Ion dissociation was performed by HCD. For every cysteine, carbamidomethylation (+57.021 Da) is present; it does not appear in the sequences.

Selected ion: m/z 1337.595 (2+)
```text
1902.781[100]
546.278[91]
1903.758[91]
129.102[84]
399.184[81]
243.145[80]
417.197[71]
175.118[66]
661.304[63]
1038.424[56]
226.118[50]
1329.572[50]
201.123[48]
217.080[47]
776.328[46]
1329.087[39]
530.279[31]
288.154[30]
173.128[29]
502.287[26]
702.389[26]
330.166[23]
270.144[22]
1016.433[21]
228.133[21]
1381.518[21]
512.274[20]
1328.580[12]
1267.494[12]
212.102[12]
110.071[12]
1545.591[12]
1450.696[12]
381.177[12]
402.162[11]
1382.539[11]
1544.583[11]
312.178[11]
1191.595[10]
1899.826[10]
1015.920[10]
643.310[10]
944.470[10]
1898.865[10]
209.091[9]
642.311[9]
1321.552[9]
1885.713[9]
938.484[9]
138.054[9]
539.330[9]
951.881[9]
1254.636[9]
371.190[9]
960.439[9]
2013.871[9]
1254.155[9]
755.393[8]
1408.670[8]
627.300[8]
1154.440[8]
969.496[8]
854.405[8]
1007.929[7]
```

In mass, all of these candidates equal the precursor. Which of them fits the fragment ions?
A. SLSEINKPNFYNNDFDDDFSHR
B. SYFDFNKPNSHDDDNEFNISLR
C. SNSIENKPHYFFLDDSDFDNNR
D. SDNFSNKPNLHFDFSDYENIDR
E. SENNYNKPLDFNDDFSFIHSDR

Answer: A (SLSEINKPNFYNNDFDDDFSHR). Totals of matched b and y ions: 18 for A, 1 for B, 1 for C, 1 for D and 3 for E.

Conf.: 99%
Peak annotations: y1 175.12 | y2 312.18 | y4 546.28 | y5 661.30 | y6 776.33 | y8 1038.42 | y10 1267.49 | y11 1381.52 | y12 1544.58 | y15 1902.78 | y15++ 951.88 | y16++ 1015.92 | b2 201.12 | b3 288.15 | b4 417.20 | b5 530.28 | b16 1898.87 | b17 2013.87 | y15-NH3 1885.71 | b3-H2O 270.14 | b4-H2O 399.18 | b5-H2O 512.27 | b6-NH3 627.30 | b7-NH3 755.39 | a2 173.13 | a5 502.29 | precursor-H2O++ 1328.58 | precursor-NH3++ 1329.09 | int. PN 212.10 | int. SE 217.08 | int. IN 228.13 | int. NK 243.15 | int. LSE 330.17 | imm. H 110.07 | y12 isotope 1545.59